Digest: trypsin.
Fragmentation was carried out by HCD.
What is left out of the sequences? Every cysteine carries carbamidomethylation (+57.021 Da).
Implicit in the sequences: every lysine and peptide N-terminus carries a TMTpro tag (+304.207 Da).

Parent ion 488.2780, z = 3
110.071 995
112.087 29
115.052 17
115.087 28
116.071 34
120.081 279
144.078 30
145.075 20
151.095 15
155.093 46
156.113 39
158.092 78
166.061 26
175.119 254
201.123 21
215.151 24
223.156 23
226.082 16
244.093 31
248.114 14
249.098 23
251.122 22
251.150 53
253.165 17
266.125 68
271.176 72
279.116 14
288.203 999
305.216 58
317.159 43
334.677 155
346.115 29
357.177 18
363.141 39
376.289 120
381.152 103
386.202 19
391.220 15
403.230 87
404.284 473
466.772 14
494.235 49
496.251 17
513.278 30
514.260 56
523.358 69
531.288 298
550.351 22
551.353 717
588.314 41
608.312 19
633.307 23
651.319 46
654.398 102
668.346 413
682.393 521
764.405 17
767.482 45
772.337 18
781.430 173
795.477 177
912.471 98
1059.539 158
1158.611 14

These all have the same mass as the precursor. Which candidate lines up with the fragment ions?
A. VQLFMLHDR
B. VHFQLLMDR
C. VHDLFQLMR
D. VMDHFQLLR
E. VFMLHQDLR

E, VFMLHQDLR.

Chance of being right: 99%
Peak assignments: 175.119 = y1, 288.203 = y2, 403.230 = y3, 531.288 = y4, 668.346 = y5, 334.677 = y5²⁺, 781.430 = y6, 391.220 = y6²⁺, 912.471 = y7, 1059.539 = y8, 404.284 = b1, 551.353 = b2, 682.393 = b3, 795.477 = b4, 466.772 = b5²⁺, 588.314 = b7²⁺, 158.092 = y1-NH3, 271.176 = y2-NH3, 386.202 = y3-NH3, 513.278 = y4-H2O, 514.260 = y4-NH3, 651.319 = y5-NH3, 764.405 = y6-NH3, 376.289 = a1, 523.358 = a2, 654.398 = a3, 767.482 = a4, 223.156 = int(LH-CO), 244.093 = int(QD), 251.122 = int(FM-CO), 251.150 = int(LH), 266.125 = int(HQ), 279.116 = int(FM), 357.177 = int(QDL), 381.152 = int(HQD), 494.235 = int(LHQD), 110.071 = imm H, 112.087 = imm R-NH3, 120.081 = imm F, 305.216 = intact tag